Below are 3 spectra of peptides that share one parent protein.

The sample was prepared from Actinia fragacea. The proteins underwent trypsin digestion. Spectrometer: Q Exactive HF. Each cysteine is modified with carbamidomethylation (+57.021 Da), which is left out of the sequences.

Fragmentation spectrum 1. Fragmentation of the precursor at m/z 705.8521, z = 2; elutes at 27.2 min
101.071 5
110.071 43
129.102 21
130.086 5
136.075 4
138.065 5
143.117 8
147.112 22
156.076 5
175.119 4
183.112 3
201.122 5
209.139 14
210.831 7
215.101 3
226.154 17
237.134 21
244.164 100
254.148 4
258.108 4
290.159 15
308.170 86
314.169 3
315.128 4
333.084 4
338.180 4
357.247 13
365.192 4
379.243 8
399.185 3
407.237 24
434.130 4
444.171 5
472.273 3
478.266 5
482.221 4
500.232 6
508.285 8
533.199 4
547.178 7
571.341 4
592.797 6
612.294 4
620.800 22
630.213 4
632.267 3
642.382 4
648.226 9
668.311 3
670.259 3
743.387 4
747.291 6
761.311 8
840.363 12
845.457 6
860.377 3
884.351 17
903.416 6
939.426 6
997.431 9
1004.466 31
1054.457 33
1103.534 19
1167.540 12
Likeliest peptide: AVHVTCGDVDIPK (confidence 90%)
Fragment matches:
  110.071 immonium H
  129.102 y1-H2O+
  130.086 y1-NH3+
  143.117 a2+
  147.112 y1+
  183.112 internal-VT-H2O
  201.122 internal-VT
  209.139 internal-VH-CO
  215.101 internal-DV
  226.154 y2-H2O+
  237.134 internal-VH
  244.164 y2+
  290.159 b3-H2O+
  308.170 b3+
  333.084 internal-CGD
  338.180 internal-HVT
  357.247 y3+
  379.243 a4+
  407.237 b4+
  434.130 internal-TCGD
  472.273 y4+
  508.285 b5+
  571.341 y5+
  620.800 y11++
  668.311 b6+
  743.387 y7+
  840.363 b8+
  903.416 y8+
  939.426 b9+
  1004.466 y9+
  1054.457 b10+
  1103.534 y10+
  1167.540 b11+

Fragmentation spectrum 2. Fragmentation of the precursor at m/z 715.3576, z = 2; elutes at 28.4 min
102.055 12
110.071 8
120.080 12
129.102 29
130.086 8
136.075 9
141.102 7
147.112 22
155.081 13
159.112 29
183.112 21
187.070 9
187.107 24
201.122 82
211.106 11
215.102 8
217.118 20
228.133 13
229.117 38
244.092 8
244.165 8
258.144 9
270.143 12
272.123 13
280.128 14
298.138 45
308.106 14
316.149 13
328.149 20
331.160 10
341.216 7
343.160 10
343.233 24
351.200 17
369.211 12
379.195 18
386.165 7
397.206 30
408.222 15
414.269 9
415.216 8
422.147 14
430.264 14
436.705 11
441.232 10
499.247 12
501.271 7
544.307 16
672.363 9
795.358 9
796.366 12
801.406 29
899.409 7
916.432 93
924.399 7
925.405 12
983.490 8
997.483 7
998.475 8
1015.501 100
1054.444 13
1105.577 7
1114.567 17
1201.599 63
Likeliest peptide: EVSVVDEQNSPVK (confidence 90%)
Fragment matches:
  102.055 a1+
  129.102 y1-H2O+
  130.086 y1-NH3+
  147.112 y1+
  159.112 internal-VS-CO
  187.107 internal-VS
  201.122 a2+
  211.106 b2-H2O+
  215.102 internal-VD
  229.117 b2+
  298.138 b3-H2O+
  316.149 b3+
  343.233 y3+
  397.206 b4-H2O+
  415.216 b4+
  430.264 y4+
  499.247 y9-H2O++
  544.307 y5+
  672.363 y6+
  801.406 y7+
  899.409 y8-NH3+
  916.432 y8+
  997.483 y9-H2O+
  998.475 y9-NH3+
  1015.501 y9+
  1114.567 y10+
  1201.599 y11+

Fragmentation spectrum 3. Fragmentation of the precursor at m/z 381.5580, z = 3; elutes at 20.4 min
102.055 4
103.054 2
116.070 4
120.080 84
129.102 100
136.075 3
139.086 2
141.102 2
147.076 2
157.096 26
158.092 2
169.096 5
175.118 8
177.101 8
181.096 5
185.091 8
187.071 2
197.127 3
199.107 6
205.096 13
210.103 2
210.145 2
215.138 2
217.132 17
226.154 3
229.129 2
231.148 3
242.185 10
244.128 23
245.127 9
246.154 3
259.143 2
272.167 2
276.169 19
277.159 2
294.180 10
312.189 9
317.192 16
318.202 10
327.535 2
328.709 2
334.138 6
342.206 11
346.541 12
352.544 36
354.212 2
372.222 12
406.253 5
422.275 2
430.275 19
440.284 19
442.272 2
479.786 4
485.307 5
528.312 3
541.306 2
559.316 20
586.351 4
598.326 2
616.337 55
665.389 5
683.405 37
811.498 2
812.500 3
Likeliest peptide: SPFKPTIKPAG (confidence 99%)
Fragment matches:
  120.080 immonium F
  147.076 y2+
  157.096 a2+
  185.091 b2+
  244.128 y3+
  294.180 internal-PTI-H2O
  312.189 internal-PTI
  342.206 y7++
  352.544 y10+++
  354.212 y4-H2O+
  372.222 y4+
  406.253 y8++
  440.284 internal-KPTI
  479.786 y9++
  485.307 y5+
  528.312 y10++
  586.351 y6+
  665.389 y7-H2O+
  683.405 y7+
  811.498 y8+

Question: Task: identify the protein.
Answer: Filamin-A-like (LOC116305872, A0A6P8IWE9, Actinia tenebrosa).